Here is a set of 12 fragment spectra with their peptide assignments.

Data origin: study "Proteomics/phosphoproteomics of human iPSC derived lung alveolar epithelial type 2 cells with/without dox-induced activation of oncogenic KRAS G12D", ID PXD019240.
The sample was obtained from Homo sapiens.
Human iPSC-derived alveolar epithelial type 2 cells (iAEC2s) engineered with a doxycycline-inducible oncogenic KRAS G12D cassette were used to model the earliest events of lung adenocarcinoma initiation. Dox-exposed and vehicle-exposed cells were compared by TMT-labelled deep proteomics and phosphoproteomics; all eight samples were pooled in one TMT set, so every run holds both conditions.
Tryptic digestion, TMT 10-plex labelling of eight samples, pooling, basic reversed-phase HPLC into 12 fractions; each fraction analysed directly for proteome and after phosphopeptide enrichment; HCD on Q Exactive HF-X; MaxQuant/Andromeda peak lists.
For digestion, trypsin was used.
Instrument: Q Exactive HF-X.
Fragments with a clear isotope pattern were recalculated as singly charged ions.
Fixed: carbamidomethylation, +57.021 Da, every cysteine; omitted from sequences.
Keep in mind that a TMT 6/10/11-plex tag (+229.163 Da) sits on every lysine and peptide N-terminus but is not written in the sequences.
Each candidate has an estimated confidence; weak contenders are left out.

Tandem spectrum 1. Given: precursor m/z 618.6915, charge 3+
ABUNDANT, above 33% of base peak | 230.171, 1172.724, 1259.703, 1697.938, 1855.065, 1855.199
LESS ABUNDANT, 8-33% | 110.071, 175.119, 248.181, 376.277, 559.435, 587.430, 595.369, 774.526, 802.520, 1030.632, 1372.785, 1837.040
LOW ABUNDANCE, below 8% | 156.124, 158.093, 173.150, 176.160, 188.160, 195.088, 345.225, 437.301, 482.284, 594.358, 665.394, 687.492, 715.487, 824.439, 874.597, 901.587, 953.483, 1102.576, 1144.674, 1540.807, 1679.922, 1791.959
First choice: KQSPHENSSLIR
Est. probability: 0.90
Not ruled out: n/a
Intensity explained: 27%; Backbone bonds with an ion: 4 of 11; Neutral mass: 1853.053 Da
Peak labels:
110.071 Imm-H
158.093 y(1)-NH3+
175.119 y(1)+
230.171 cleaved tag
559.435 a(1)+
587.430 b(1)+
687.492 a(2)+
715.487 b(2)+
774.526 a(3)+
802.520 b(3)+

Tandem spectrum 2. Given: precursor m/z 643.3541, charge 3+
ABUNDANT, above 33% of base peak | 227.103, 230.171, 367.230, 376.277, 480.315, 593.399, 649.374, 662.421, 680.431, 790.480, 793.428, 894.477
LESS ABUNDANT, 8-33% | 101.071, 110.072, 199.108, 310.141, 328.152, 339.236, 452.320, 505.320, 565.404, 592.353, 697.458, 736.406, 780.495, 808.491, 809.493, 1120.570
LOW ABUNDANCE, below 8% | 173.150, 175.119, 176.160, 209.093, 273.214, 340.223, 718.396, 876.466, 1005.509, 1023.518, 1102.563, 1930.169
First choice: HILSQPETGSGSEK
Est. probability: 0.99
Not ruled out: n/a
Intensity explained: 91%; Backbone bonds with an ion: 13 of 13; Neutral mass: 1927.040 Da
Peak labels:
101.071 Imm-Q
110.072 Imm-H
199.108 internal PE-CO
209.093 internal PE-H2O
227.103 internal PE
230.171 cleaved tag
310.141 internal PET-H2O
328.152 internal PET
339.236 a(1)+
367.230 b(1)+
376.277 y(1)+
452.320 a(2)+
480.315 b(2)+
505.320 y(2)+
565.404 a(3)+
592.353 y(3)+
593.399 b(3)+
649.374 y(4)+
662.421 b(4)-H2O+
680.431 b(4)+
718.396 y(5)-H2O+
736.406 y(5)+
780.495 a(5)+
790.480 b(5)-H2O+
793.428 y(6)+
808.491 b(5)+
876.466 y(7)-H2O+
894.477 y(7)+
1005.509 y(8)-H2O+
1023.518 y(8)+
1102.563 y(9)-H2O+
1120.570 y(9)+

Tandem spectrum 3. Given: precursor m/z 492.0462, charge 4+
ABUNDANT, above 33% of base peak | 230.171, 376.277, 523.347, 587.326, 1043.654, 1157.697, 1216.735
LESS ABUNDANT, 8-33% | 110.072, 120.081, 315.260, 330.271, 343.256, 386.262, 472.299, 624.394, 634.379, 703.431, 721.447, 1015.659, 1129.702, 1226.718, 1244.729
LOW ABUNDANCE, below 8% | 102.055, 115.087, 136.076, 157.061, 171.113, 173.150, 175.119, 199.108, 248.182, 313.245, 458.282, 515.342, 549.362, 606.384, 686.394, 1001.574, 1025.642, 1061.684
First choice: LEDVKNSPTFK
Est. probability: 0.99
Not ruled out: n/a
Intensity explained: 86%; Backbone bonds with an ion: 10 of 10; Neutral mass: 1964.156 Da
Peak labels:
102.055 Imm-E
120.081 Imm-F
171.113 internal PT-CO
199.108 internal PT
230.171 cleaved tag
315.260 a(1)+
343.256 b(1)+
376.277 y(1)+
472.299 b(2)+
523.347 y(2)+
587.326 b(3)+
606.384 y(3)-H2O+
624.394 y(3)+
686.394 b(4)+
703.431 y(4)-H2O+
721.447 y(4)+
1015.659 a(5)+
1025.642 b(5)-H2O+
1043.654 b(5)+
1129.702 a(6)+
1157.697 b(6)+
1216.735 a(7)+
1226.718 b(7)-H2O+
1244.729 b(7)+

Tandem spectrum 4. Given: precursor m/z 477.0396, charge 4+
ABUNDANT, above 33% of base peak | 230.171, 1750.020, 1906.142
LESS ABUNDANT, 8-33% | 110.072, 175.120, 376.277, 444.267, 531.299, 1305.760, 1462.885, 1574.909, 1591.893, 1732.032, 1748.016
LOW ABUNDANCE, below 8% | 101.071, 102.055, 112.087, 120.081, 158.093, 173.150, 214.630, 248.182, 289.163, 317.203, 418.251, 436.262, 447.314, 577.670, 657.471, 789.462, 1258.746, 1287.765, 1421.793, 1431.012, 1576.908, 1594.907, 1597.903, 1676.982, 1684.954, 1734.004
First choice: VDSLQKEKDR
Est. probability: 0.90
Not ruled out: n/a
Intensity explained: 26%; Backbone bonds with an ion: 5 of 9; Neutral mass: 1904.129 Da
Peak labels:
101.071 Imm-Q
102.055 Imm-E
112.087 Imm-R-NH3
158.093 y(1)-NH3+
175.120 y(1)+
230.171 cleaved tag
444.267 b(2)+
531.299 b(3)+
1258.746 b(7)+
1576.908 y(9)+

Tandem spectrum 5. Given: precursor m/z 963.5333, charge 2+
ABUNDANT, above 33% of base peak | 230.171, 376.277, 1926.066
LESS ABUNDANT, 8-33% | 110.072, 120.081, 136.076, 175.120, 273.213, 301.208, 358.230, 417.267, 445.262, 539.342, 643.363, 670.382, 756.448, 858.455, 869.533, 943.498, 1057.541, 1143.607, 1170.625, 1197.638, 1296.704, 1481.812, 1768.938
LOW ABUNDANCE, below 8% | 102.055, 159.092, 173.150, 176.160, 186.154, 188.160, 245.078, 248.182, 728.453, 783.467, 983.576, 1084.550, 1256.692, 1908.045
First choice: AGSPTLLNCLMYK
Est. probability: 0.99
Not ruled out: n/a
Intensity explained: 75%; Backbone bonds with an ion: 11 of 12; Neutral mass: 1925.052 Da
Peak labels:
136.076 Imm-Y
230.171 cleaved tag
273.213 a(1)+
301.208 b(1)+
358.230 b(2)+
376.277 y(1)+
417.267 a(3)+
445.262 b(3)+
539.342 y(2)+
643.363 b(5)+
670.382 y(3)+
728.453 a(6)+
756.448 b(6)+
783.467 y(4)+
869.533 b(7)+
943.498 y(5)+
983.576 b(8)+
1057.541 y(6)+
1143.607 b(9)+
1170.625 y(7)+
1256.692 b(10)+
1481.812 y(10)+
1926.066 precursor+

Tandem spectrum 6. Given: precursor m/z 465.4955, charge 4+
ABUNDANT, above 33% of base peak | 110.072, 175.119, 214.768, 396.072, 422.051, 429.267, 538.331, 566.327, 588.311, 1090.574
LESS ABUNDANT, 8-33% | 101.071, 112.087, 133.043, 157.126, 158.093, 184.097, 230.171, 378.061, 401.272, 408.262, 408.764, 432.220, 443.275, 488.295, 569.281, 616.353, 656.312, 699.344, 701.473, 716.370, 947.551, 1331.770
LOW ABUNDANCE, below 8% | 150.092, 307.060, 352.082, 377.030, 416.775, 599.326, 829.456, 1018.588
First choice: KGGNCDLSHQER
Est. probability: 0.99
Not ruled out: n/a
Intensity explained: 38%; Backbone bonds with an ion: 7 of 11; Neutral mass: 1857.953 Da
Peak labels:
101.071 Imm-Q
110.072 Imm-H
112.087 Imm-R-NH3
133.043 Imm-C(cam)
158.093 y(1)-NH3+
175.119 y(1)+
230.171 cleaved tag
408.262 b(4)++
432.220 y(3)+
569.281 y(4)+
656.312 y(5)+
701.473 b(3)+
1090.574 b(6)+

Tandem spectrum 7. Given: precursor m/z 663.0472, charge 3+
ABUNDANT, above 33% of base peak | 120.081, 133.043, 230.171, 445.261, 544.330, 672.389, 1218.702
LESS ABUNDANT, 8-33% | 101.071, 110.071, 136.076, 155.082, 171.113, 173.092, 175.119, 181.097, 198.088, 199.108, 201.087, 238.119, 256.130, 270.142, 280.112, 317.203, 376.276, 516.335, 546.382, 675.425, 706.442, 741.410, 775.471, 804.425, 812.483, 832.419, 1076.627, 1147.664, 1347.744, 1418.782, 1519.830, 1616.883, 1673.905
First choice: VSPVGETYIHEGLK
Est. probability: 0.90
Not ruled out: n/a
Intensity explained: 14%; Backbone bonds with an ion: 4 of 13; Neutral mass: 1986.120 Da
Peak labels:
110.071 Imm-H
136.076 Imm-Y
230.171 cleaved tag
376.276 y(1)+
546.382 y(3)+
675.425 y(4)+
812.483 y(5)+

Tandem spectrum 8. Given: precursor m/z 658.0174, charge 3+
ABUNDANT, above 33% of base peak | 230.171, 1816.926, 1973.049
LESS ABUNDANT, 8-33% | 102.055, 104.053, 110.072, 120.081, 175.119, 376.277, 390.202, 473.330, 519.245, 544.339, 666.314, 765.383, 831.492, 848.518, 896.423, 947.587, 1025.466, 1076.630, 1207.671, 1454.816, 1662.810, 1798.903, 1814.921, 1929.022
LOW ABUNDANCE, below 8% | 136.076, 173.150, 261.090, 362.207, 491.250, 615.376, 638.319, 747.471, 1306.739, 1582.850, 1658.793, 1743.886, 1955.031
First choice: CEFVMEVTNKTR
Est. probability: 0.99
Not ruled out: n/a
Intensity explained: 53%; Backbone bonds with an ion: 9 of 11; Neutral mass: 1971.030 Da
Peak labels:
102.055 Imm-E
104.053 Imm-M
120.081 Imm-F
175.119 y(1)+
230.171 cleaved tag
261.090 internal ME
362.207 a(1)+
390.202 b(1)+
491.250 a(2)+
519.245 b(2)+
638.319 a(3)+
666.314 b(3)+
747.471 y(4)+
765.383 b(4)+
831.492 y(5)-NH3+
848.518 y(5)+
896.423 b(5)+
947.587 y(6)+
1025.466 b(6)+
1076.630 y(7)+
1207.671 y(8)+
1306.739 y(9)+
1582.850 y(11)+

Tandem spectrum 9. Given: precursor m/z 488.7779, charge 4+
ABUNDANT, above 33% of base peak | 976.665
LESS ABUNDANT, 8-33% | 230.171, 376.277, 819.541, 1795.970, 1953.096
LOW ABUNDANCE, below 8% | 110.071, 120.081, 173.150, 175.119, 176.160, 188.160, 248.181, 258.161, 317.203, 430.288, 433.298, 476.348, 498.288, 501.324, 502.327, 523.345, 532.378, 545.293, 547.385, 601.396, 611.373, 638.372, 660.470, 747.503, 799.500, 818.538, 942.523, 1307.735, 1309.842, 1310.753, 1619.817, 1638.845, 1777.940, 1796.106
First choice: WEMEKEEKR
Est. probability: 0.90
Not ruled out: n/a
Intensity explained: 12%; Backbone bonds with an ion: 3 of 8; Neutral mass: 1951.082 Da
Peak labels:
175.119 y(1)+
230.171 cleaved tag
532.378 y(2)+
545.293 b(2)+

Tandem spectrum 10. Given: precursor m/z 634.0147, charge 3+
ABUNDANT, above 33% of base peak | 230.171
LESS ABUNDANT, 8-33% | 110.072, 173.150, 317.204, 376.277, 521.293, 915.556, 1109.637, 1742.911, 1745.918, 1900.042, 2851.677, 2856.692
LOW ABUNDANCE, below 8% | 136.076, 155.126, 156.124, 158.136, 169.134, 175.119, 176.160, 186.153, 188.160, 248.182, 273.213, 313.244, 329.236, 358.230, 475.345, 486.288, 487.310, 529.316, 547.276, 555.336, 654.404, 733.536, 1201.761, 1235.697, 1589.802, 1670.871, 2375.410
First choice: SVAMCEMEKK
Est. probability: 0.90
Not ruled out: n/a
Intensity explained: 41%; Backbone bonds with an ion: 4 of 9; Neutral mass: 1899.022 Da
Peak labels:
230.171 cleaved tag
317.204 b(1)+
376.277 y(1)+
487.310 b(3)+
733.536 y(2)+
1900.042 precursor+

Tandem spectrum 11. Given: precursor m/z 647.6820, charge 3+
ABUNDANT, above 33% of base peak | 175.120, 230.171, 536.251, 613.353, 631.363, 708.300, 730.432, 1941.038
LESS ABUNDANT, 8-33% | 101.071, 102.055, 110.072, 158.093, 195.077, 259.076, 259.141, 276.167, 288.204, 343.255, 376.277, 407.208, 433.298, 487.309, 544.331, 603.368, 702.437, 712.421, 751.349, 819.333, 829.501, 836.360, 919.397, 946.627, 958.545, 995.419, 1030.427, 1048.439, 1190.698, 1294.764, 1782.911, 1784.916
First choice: NYEDEDSLKTLR
Est. probability: 0.90
Not ruled out: n/a
Intensity explained: 28%; Backbone bonds with an ion: 4 of 11; Neutral mass: 1940.024 Da
Peak labels:
102.055 Imm-E
158.093 y(1)-NH3+
175.120 y(1)+
230.171 cleaved tag
288.204 y(2)+
751.349 b(4)+
946.627 y(6)+
995.419 b(6)+
1190.698 y(8)+
1941.038 precursor+

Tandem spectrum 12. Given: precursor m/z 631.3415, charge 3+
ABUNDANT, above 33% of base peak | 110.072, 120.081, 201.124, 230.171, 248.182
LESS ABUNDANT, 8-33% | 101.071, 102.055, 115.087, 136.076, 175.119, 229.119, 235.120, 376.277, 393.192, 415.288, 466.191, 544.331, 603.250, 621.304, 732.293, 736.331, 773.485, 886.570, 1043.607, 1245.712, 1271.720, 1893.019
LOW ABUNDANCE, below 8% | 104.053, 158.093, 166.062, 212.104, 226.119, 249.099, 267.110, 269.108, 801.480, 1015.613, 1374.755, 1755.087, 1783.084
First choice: RTVQSLEIDLDSMR
Est. probability: 0.90
Not ruled out: n/a
Intensity explained: 33%; Backbone bonds with an ion: 6 of 13; Neutral mass: 1891.003 Da
Peak labels:
101.071 Imm-Q
102.055 Imm-E
104.053 Imm-M
158.093 y(1)-NH3+
175.119 y(1)+
230.171 cleaved tag
393.192 y(3)+
621.304 y(5)+
736.331 y(6)+
773.485 a(5)+
801.480 b(5)+
1015.613 a(7)+
1043.607 b(7)+
1271.720 b(9)+